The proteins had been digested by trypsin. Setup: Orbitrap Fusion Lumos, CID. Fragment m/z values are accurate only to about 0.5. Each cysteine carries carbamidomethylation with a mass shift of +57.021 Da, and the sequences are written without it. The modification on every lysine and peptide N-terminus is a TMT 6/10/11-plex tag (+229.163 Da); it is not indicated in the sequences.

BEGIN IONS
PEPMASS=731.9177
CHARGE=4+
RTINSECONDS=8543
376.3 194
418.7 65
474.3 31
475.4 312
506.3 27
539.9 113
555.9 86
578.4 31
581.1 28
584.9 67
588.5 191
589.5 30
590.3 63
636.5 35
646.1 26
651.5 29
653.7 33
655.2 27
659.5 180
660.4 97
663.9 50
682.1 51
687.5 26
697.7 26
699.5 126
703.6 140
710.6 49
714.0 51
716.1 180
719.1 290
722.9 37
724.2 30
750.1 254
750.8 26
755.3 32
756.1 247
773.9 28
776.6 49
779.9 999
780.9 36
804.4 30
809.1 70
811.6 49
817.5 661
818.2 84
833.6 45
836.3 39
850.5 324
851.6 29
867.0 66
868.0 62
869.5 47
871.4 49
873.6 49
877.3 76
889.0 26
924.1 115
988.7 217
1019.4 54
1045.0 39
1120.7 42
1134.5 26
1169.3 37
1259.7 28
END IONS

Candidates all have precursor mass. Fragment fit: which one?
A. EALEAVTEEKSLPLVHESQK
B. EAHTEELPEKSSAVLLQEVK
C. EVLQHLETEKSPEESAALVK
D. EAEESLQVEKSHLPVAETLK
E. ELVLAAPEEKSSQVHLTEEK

C. b and y ion matches: 3 for A, 7 for B, 27 for C, 5 for D and 6 for E.

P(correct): 0.99
What each peak is: 779.9: b17^3+, 817.5: y6, 850.5: b19^3+ or y19-H2O^3+, 475.4: y2, 756.1: b16^3+, 988.7: y14^2+, 376.3: y1, 588.5: y3, 659.5: y4, 703.6: b14^3+, 699.5: b4, 924.1: y13^2+, 539.9: b7^2+ or y11^3+, 660.4: y4 13C, 809.1: y11^2+, 590.3: b8^2+, 873.6: y12^2+, 833.6: b10^2+, 589.5: y3 13C, 1259.7: y10